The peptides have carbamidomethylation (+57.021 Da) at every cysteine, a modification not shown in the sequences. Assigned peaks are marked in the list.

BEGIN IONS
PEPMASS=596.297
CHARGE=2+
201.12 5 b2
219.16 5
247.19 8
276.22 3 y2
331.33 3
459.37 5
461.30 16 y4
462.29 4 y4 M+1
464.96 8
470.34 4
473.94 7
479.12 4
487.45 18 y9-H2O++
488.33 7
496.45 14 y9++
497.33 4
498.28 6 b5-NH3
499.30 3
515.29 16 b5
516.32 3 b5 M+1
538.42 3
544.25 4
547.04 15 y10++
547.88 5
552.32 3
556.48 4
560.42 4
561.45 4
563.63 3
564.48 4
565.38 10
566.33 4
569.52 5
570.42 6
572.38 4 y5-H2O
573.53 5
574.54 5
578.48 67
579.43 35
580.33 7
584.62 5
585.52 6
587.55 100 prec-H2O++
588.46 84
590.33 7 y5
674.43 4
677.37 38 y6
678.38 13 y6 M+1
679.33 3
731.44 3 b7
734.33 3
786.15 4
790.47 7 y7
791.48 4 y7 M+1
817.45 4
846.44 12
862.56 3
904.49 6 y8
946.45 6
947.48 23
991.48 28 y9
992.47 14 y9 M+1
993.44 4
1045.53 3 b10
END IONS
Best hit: VTSNLSEGQEK - 0.99
Modifications: none | Formula: C48H82N14O21 | Calculated mass: 1190.5779 Da | Intensity explained: 45% | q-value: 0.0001 | Precursor neutral mass: 1190.579 Da

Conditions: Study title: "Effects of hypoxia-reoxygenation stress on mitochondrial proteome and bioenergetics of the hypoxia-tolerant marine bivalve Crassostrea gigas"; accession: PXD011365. Species: Magallana gigas. Sample details: material: gill mitochondria; extract: phosphoprotein-enriched mitochondrial proteins. The proteins had been digested by trypsin. Low-resolution MS/MS; allow 0.5 m/z on fragment masses.